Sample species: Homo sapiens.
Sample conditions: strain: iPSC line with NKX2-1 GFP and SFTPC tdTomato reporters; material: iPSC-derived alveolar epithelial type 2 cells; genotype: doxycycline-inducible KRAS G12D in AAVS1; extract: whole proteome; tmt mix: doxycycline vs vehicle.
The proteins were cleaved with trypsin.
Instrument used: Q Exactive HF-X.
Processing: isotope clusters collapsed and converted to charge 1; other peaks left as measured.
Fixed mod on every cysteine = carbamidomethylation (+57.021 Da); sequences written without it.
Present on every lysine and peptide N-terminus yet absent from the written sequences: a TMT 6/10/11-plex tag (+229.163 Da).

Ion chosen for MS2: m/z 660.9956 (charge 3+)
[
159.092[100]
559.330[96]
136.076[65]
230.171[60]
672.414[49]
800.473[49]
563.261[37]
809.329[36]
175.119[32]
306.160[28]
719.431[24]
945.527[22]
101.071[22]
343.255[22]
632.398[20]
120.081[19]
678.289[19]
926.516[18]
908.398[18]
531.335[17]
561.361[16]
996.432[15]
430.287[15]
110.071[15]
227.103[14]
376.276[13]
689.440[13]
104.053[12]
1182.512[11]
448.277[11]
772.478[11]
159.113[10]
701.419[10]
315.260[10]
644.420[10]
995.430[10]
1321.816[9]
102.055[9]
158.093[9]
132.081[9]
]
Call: ISELQWSVMDQEMR
How sure: secure, 99%
Mods: only the fixed ones
Monoisotopic mass: 1979.9648 Da
Precursor mass error: +0.1 ppm
Protein: Mitotic spindle assembly checkpoint protein MAD1 (MAD1L1, Q9Y6D9)
Organism: Homo sapiens
Precursor neutral mass: 1979.965 Da
Order not shown by the fragments: Q11-E12
Fragment assignments: 175.119 = y1 | 306.160 = y2 | 563.261 = y4 | 678.289 = y5 | 809.329 = y6 | 908.398 = y7 | 995.430 = y8 | 343.255 = b1 | 430.287 = b2 | 559.330 = b3 | 672.414 = b4 | 800.473 = b5 | 158.093 = y1-NH3 | 315.260 = a1 | 531.335 = a3 | 644.420 = a4 | 772.478 = a5 | 101.071 = imm(Q) | 102.055 = imm(E) | 104.053 = imm(M) | 159.092 = imm(W) | 230.171 = cleaved tag